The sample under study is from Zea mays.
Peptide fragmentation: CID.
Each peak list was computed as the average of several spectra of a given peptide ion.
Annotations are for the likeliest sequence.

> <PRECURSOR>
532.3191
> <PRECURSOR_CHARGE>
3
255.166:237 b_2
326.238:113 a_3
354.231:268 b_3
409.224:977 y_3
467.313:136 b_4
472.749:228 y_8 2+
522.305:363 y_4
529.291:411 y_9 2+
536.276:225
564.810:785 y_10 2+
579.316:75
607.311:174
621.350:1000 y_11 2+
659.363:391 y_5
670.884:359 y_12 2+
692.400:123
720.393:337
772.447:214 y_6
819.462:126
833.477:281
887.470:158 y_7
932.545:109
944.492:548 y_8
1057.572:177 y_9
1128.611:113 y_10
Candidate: [+42.0106]-VLVLALGDLHIPHR
Confidence in the match: very strong
Could also be: none in contention
Bond coverage: 10 of 13